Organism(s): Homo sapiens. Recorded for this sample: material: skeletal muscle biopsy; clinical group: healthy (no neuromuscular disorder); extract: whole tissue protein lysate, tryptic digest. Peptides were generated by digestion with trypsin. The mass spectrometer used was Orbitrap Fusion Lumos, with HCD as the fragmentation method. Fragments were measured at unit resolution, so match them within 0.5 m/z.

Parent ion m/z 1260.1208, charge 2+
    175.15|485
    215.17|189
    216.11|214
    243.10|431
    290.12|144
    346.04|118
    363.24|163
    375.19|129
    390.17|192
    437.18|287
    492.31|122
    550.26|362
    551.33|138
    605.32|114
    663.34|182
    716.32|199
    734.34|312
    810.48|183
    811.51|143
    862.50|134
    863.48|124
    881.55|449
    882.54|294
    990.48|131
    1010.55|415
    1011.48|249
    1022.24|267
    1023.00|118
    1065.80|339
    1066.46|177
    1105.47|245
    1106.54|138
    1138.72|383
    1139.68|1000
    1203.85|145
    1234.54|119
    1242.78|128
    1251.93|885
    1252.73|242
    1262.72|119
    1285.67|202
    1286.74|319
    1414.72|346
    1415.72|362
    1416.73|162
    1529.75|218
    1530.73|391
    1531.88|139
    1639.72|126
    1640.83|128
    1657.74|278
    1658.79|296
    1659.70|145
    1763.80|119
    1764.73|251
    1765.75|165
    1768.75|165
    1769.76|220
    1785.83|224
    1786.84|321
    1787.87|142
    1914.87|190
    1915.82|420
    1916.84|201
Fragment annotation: [(175.15, "y1 +R"), (290.12, "y2 +D"), (437.18, "y3 +F"), (550.26, "y4 +L"), (663.34, "y5 +L"), (810.48, "y6 +F"), (881.55, "y7 +A"), (1010.55, "y8 +E"), (1138.72, "y9 +K"), (1285.67, "y10 +F"), (1414.72, "y11 +E"), (1529.75, "y12 +D"), (1657.74, "y13 +Q"), (1785.83, "y14 +Q"), (1914.87, "y15 +E"), (1022.24, "y16^2 +K"), (1065.80, "y17^2 +S"), (1203.85, "y19^2 +EF"), (243.10, "b2 +IE"), (390.17, "b3 +F"), (605.32, "b5 +SK"), (734.34, "b6 +E"), (862.50, "b7 +Q"), (990.48, "b8 +Q"), (1105.47, "b9 +D"), (1234.54, "b10 +E"), (1639.72, "y13-H2O"), (1768.75, "y14-NH3"), (716.32, "b6-H2O"), (215.17, "a2"), (1251.93, "precursor-NH3^2"), (551.33, "y4+i"), (882.54, "y7+i"), (1011.48, "y8+i"), (1106.54, "b9+i"), (1415.72, "y11+i"), (1640.83, "y13-H2O+i"), (1658.79, "y13+i"), (1769.76, "y14-NH3+i")]
Candidate: IEFSKEQQDEFKEAFLLFDR
Match confidence: 0.99
Modifications: none
Formula: C116H171N27O36
Monoisotopic mass: 2518.2380 Da
Explained intensity: 65%
Backbone bonds with an ion: 19 of 19
Species: Homo sapiens
Observed mass: 2518.227 Da
Order not shown by the fragments: none